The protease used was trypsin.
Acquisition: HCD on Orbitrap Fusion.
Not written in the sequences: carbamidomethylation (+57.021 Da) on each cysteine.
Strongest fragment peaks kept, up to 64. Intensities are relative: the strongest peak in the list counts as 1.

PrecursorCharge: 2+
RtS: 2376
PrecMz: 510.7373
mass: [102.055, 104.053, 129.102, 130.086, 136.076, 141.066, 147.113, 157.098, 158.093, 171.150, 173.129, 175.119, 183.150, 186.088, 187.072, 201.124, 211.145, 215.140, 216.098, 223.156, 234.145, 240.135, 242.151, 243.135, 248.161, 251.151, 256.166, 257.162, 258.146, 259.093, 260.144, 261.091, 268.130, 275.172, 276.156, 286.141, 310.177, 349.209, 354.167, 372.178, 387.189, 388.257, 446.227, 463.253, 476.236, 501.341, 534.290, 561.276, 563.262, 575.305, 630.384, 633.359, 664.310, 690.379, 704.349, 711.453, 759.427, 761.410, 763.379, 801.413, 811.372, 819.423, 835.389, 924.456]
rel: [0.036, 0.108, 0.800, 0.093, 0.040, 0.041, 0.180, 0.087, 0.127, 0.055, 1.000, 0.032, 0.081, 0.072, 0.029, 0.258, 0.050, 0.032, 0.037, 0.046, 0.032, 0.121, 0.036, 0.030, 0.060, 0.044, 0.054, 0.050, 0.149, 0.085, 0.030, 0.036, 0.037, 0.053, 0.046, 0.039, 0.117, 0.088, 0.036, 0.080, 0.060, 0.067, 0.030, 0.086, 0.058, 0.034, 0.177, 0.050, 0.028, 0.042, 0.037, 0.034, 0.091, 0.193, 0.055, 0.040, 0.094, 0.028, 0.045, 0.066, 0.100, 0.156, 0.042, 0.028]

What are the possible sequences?
NAMEVAEEK
Confidence in the match: confident

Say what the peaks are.
y1-18 (129.10), y1 (147.11), y2-18 (258.15), a2 (158.09), immonium M (104.05), y1-17 (130.09), b2 (186.09), y3-18 (387.19), y4 (476.24), y6 (704.35), y2 (276.16), y5 (575.31), y7 (835.39), immonium E (102.06)
Probable co-eluting peptide: SLEGVANTTK [z=2] - b2 (201.12), y2 (248.16), y3 (349.21), y4 (463.25), y5 (534.29), y6 (633.36), y7 (690.38), y8 (819.42)